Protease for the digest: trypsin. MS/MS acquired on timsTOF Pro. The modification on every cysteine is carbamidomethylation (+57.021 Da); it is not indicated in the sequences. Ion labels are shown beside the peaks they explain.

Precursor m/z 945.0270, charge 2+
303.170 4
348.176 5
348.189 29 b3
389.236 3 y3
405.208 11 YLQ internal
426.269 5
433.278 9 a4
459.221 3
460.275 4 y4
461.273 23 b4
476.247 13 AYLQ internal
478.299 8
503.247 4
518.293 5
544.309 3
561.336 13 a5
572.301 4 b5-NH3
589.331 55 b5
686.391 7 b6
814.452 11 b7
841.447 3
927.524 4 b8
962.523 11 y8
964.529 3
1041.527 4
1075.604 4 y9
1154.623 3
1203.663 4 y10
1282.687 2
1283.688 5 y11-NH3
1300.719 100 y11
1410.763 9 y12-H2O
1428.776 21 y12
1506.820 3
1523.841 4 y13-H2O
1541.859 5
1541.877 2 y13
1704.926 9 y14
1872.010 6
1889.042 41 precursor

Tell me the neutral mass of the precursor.
1888.039 Da, i.e. (m/z − 1.00728) × 2.

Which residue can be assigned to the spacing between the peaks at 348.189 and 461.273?
The peaks are 113.084 apart, matching leucine or isoleucine (L/I) with residue mass 113.084.

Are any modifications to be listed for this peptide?
No reportable modification.

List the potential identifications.
LAYLQPQLFQNLAELK [almost certain, 99%]